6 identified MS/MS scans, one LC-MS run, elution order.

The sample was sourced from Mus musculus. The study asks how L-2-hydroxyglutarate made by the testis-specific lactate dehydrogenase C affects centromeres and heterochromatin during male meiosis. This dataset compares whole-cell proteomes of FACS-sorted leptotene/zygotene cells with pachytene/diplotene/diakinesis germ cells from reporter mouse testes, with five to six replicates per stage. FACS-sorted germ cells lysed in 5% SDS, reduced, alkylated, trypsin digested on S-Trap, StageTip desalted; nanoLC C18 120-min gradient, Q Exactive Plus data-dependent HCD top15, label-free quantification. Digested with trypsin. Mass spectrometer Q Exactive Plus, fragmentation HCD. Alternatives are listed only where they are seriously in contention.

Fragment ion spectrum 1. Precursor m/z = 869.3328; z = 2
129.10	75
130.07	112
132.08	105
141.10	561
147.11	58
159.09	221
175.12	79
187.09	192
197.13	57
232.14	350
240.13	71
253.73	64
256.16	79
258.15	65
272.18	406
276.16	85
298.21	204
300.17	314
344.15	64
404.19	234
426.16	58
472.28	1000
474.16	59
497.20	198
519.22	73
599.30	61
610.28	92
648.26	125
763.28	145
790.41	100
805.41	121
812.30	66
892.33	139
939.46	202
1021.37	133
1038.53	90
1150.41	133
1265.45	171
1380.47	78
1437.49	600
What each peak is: y1 = 175.12, y2 = 232.14, y4 = 404.19, y5 = 519.22, y6 = 648.26, y7 = 763.28, y8 = 892.33, y9 = 1021.37, y10 = 1150.41, y11 = 1265.45, y12 = 1380.47, y13 = 1437.49, y14^2 = 812.30, b2 = 300.17, a2 = 272.18, internal WGDD = 474.16, imm W = 159.09
Putative peptide: LWGDDEEEDEDGDGR at M+1
Certainty: high
Not ruled out: none found

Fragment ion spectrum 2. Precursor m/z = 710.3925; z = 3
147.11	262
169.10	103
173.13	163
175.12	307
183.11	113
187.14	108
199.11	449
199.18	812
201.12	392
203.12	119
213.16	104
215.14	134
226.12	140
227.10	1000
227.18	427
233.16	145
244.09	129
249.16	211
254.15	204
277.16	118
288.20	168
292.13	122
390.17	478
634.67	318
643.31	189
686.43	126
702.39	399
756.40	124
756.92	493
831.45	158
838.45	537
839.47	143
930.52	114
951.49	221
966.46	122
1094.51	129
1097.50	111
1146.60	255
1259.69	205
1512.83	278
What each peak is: y1 = 147.11, y7 = 831.45, y8 = 930.52, y10 = 1146.60, y11 = 1259.69, y14 = 1512.83, y14^2 = 756.92, y15^2 = 838.45, y17^2 = 951.49, b2 = 227.18, a2 = 199.18, internal PGV = 254.15, internal PEY = 390.17, internal PEYPGV = 643.31
Putative peptide: LLPEYPGVLSEVQEEKGIK at M+1
Certainty: fairly high
Not ruled out: none found

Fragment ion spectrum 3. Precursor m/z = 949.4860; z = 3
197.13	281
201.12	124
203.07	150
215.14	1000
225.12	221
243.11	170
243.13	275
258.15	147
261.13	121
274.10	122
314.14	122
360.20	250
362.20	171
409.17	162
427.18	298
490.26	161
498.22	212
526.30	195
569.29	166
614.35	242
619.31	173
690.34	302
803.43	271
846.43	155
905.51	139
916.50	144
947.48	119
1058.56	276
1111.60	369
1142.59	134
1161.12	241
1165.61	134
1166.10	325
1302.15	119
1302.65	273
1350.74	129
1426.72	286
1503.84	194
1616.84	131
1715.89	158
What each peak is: y3 = 362.20, y4 = 490.26, y5 = 619.31, y6 = 690.34, y7 = 803.43, y8 = 916.50, y12 = 1350.74, y14 = 1616.84, y15 = 1715.89, y21^2 = 1165.61, y24^2 = 1302.15, b2 = 243.13, y2-17 = 258.15, b2-18 = 225.12, b4-18 = 427.18, b5-18 = 498.22, a2 = 215.14, internal LS = 201.12, internal SD = 203.07, internal QN = 243.11, internal SDA = 274.10, y24^2 iso1 = 1302.65
Putative peptide: ELSDASQNSVVVEHSYALLLAEQSQK at M+1
Certainty: fairly high
Not ruled out: none found

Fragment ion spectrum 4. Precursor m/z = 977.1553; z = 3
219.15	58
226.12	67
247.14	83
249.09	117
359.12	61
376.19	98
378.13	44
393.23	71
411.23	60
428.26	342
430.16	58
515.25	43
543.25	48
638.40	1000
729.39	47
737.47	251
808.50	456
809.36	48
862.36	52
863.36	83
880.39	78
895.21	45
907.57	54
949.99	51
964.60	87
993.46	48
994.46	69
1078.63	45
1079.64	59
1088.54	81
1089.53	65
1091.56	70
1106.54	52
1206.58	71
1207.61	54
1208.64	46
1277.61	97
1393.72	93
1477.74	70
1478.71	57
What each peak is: y4 = 428.26, y6 = 638.40, y7 = 737.47, y8 = 808.50, y9 = 907.57, y10 = 964.60, y11 = 1078.63, b2 = 249.09, b3 = 378.13, b8 = 880.39, b9 = 993.46, b10 = 1106.54, y4-17 = 411.23, b8-17 = 863.36, b10-18 = 1088.54, b10-17 = 1089.53, internal DQD = 359.12, internal DQDA = 430.16, b9 iso1 = 994.46, y11 iso1 = 1079.64
Putative peptide: M[Oxidation]TEFGNLALIDQDAGEENGVAVPLPGVR at M+1
Certainty: fairly high
Not ruled out: none found

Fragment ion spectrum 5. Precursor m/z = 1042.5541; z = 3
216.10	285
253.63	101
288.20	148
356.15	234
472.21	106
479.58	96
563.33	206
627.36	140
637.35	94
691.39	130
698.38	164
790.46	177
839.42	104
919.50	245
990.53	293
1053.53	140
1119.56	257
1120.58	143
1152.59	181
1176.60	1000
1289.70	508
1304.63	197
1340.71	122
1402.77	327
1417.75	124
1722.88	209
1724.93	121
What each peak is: y2 = 288.20, y4 = 563.33, y5 = 691.39, y6 = 790.46, y7 = 919.50, y8 = 990.53, y9 = 1119.56, y10 = 1176.60, y11 = 1289.70, y12 = 1402.77, b5 = 627.36, b6 = 698.38, b9 = 1053.53, b10 = 1152.59, b17 = 1722.88, internal QS = 216.10, internal PEE = 356.15, internal REDA = 472.21
Putative peptide: LLREDAPEEVGGQSAAVLLGEAEVQQFLR at M+1
Certainty: high
Not ruled out: none found

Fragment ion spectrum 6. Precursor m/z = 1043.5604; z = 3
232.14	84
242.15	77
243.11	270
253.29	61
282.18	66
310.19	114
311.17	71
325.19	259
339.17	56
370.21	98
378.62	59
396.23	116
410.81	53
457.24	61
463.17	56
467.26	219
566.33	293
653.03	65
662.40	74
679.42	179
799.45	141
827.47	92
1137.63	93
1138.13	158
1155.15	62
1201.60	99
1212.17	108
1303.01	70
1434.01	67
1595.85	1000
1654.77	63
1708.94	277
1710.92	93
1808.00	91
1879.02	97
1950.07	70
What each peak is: y2 = 232.14, y6 = 662.40, y7 = 799.45, y11 = 1201.60, y15 = 1595.85, y16 = 1708.94, y17 = 1808.00, y18 = 1879.02, y19 = 1950.07, y22^2 = 1137.63, b3 = 243.11, b5 = 457.24, b4-17 = 339.17, internal AAV = 242.15, internal IPA = 282.18, internal PVQ = 325.19, internal VQAA = 370.21, internal PVQA = 396.23, internal PVQAA = 467.26, internal PVQAAV = 566.33, y22^2 iso1 = 1138.13
Putative peptide: ANGITSYFPVQAAVIPALLESADHGFLIGR at M+1
Certainty: fairly high
Not ruled out: none found